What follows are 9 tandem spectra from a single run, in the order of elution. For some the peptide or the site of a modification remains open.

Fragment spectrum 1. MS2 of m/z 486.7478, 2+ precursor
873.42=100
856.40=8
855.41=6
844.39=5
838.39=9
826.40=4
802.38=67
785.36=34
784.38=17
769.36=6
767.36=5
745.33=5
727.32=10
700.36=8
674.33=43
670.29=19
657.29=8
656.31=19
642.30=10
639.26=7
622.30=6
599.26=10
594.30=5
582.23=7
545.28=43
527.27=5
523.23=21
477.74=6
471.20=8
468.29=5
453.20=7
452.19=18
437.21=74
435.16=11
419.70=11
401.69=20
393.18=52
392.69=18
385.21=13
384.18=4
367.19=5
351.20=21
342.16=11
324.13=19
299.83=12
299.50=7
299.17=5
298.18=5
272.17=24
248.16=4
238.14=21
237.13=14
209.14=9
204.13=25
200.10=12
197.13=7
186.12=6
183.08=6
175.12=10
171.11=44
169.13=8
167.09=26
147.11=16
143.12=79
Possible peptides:
- VAQEH(cam)FGK (0.75)
- something unlisted (0.25)
Peak annotations: 143.12 a2, 147.11 y1, 171.11 b2, 186.12 y2-H2O, 200.10 internal-AQ, 204.13 y2, 299.17 b3, 324.13 internal-EH(cam), 342.16 internal-H(cam)F, 351.20 y3, 392.69 y6-H2O^2+, 393.18 y6-NH3^2+, 401.69 y6^2+, 437.21 y7^2+, 452.19 internal-QEH(cam), 471.20 internal-EH(cam)F, 477.74 precursor-H2O^2+, 523.23 internal-AQEH(cam), 527.27 y4-H2O, 545.28 y4, 599.26 internal-QEH(cam)F, 656.31 y5-H2O, 674.33 y5, 769.36 b6, 784.38 y6-H2O, 785.36 y6-NH3, 802.38 y6, 855.41 y7-H2O, 856.40 y7-NH3, 873.42 y7

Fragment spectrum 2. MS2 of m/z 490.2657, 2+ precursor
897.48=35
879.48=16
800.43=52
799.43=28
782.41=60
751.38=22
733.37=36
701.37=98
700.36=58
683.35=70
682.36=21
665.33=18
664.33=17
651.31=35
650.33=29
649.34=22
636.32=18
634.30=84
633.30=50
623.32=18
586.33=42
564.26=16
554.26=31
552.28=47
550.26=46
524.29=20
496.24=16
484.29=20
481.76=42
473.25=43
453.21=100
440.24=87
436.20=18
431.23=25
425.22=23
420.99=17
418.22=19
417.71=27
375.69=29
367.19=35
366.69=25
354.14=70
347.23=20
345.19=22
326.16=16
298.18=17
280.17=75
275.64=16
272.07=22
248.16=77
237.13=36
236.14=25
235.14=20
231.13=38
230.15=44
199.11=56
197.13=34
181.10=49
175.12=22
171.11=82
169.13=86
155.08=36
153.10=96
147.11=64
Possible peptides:
- T(-h2o)PVSEHVTK (0.85)
- something unlisted (0.15)
Peak annotations: 147.11 y1, 153.10 a2, 181.10 b2, 230.15 y2-H2O, 231.13 y2-NH3, 248.16 y2, 280.17 b3, 347.23 y3, 354.14 internal-SEH, 366.69 b7^2+, 440.24 y8-NH3^2+, 453.21 internal-VSEH, 484.29 y4, 496.24 b5, 550.26 internal-PVSEH, 633.30 b6, 682.36 y6-H2O, 700.36 y6, 799.43 y7

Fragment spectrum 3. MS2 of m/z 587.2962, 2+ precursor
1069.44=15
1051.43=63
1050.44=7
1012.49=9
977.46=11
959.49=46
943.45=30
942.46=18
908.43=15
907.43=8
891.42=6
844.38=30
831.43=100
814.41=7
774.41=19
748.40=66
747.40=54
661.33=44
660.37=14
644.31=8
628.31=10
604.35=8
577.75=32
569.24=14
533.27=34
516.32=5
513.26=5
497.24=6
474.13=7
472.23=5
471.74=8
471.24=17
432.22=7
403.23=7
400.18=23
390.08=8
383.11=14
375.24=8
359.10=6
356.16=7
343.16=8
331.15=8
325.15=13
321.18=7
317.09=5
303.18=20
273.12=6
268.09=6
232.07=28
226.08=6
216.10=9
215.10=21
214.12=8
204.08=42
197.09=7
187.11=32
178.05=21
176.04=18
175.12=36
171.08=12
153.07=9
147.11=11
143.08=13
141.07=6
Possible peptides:
- (+26)-TSQGLQTEQR (0.85)
- something unlisted (0.15)
Peak annotations: 175.12 y1, 187.11 a2, 197.09 b2-H2O, 215.10 b2, 216.10 internal-SQ, 273.12 internal-SQG, 303.18 y2, 325.15 b3-H2O, 343.16 b3, 400.18 b4, 432.22 y3, 471.24 y8-H2O^2+, 471.74 y8-NH3^2+, 513.26 b5, 533.27 y4, 644.31 y5-NH3, 661.33 y5, 774.41 y6, 814.41 y7-NH3, 831.43 y7, 942.46 y8-NH3, 959.49 y8

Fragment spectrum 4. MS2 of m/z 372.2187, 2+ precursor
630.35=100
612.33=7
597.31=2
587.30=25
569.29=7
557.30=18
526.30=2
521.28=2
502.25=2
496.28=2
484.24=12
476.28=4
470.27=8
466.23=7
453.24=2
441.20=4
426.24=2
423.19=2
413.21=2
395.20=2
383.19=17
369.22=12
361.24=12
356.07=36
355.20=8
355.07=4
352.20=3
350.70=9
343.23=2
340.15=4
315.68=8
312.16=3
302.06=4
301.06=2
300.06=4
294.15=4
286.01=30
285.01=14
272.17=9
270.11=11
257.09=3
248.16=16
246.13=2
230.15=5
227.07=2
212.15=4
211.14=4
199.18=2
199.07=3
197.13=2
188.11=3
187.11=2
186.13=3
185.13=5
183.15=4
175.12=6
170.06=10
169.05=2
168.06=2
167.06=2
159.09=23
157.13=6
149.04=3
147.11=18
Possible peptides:
- LAT(-h2o)DLTK (0.70)
- LATD(-h2o)LTK (0.20)
Peak annotations, assuming the first: 147.11 y1, 157.13 a2, 185.13 b2, 230.15 y2-H2O, 248.16 y2, 270.11 internal-AT(-h2o)D, 312.16 internal-T(-h2o)DL, 315.68 y6^2+, 343.23 y3-H2O, 355.20 a4, 361.24 y3, 383.19 b4, 496.28 b5, 612.33 y6-H2O, 630.35 y6

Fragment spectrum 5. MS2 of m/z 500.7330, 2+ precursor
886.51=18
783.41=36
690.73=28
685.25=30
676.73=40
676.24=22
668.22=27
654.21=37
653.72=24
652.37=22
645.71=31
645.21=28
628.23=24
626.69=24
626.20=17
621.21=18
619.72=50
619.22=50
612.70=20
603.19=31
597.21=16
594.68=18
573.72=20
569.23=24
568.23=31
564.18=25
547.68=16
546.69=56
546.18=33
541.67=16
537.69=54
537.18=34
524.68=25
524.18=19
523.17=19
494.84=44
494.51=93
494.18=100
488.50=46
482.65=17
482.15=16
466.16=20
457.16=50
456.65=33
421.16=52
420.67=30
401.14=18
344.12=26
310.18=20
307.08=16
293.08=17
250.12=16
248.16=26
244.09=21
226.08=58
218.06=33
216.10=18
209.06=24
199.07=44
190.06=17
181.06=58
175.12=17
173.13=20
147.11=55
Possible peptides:
- GC(cam)MTQLYK (0.45)
- something unlisted (0.55)
Peak annotations: 147.11 y1, 190.06 a2, 218.06 b2, 310.18 y2, 652.37 y5, 783.41 y6

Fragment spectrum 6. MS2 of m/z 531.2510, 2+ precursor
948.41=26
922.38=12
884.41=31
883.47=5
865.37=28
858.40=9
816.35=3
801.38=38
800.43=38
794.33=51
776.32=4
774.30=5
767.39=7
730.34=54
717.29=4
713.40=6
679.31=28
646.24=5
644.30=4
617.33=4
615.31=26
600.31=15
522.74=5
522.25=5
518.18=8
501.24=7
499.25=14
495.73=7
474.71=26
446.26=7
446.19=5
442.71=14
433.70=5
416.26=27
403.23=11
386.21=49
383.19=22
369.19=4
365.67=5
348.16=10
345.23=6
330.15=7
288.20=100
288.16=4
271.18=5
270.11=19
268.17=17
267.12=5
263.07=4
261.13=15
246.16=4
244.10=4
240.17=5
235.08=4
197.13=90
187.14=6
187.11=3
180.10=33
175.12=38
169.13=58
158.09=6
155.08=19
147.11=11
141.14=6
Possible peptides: no peptide assigned

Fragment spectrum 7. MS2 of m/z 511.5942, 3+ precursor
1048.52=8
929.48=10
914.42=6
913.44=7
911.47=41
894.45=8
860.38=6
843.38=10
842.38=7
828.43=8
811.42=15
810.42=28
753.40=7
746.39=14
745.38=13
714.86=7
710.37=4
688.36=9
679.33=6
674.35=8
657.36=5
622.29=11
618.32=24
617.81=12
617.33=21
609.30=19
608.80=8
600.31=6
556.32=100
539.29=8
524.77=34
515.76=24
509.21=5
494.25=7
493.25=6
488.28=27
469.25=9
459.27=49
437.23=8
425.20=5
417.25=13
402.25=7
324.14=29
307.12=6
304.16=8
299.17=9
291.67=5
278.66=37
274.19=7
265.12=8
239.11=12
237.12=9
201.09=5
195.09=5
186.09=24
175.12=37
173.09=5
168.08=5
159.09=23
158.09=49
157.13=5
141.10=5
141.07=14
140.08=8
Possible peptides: unidentified

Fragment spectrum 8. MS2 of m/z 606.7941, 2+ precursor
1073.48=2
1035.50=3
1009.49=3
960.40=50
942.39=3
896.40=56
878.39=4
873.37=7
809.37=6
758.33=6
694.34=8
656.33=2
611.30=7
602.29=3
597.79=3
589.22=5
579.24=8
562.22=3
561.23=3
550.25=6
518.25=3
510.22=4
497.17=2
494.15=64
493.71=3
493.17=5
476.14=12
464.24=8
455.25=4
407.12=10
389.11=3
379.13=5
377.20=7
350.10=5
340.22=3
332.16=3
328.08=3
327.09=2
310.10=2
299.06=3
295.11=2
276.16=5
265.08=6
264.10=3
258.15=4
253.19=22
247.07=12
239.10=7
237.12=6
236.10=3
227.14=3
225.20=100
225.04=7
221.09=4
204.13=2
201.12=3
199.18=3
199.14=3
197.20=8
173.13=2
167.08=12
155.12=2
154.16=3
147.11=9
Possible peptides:
- (+26)-ILSDM(ox)FSTEK (0.85)
- something unlisted (0.15)
Peak annotations: 147.11 y1, 173.13 internal-LS-CO, 201.12 internal-LS, 225.20 a2, 253.19 b2, 258.15 y2-H2O, 276.16 y2, 340.22 b3, 350.10 internal-SDM(ox), 377.20 y3, 455.25 b4, 464.24 y4, 497.17 internal-SDM(ox)F, 597.79 precursor-H2O^2+, 602.29 b5, 611.30 y5, 694.34 y6-CH4SO, 758.33 y6, 809.37 y7-CH4SO, 873.37 y7, 896.40 y8-CH4SO, 942.39 y8-H2O, 960.40 y8, 1009.49 y9-CH4SO, 1073.48 y9

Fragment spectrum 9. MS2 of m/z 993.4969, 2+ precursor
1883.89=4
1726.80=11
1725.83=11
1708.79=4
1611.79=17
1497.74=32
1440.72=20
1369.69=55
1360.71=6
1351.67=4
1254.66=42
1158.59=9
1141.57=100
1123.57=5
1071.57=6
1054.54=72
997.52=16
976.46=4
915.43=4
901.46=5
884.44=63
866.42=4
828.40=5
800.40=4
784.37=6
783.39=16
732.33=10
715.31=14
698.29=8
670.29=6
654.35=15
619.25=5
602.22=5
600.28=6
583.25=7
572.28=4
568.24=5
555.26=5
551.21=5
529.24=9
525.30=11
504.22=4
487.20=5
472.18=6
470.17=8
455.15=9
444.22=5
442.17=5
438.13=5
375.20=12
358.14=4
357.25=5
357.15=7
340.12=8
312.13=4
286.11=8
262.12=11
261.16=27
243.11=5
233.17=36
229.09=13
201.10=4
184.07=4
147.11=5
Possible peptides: no peptide assigned

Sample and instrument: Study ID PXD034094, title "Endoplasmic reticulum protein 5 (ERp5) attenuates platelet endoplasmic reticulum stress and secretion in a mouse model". Biological source: Mus musculus. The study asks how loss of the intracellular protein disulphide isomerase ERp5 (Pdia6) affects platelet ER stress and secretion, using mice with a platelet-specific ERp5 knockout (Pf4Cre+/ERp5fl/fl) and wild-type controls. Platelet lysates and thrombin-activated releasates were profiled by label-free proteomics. Conditions of this sample: genotype: wild type; material: platelet releasate; treatment: thrombin 0.5 U/ml; time: 5 min; sex: male. The protein sample was treated with trypsin for digestion. Instrument = Q Exactive HF; fragmentation = HCD.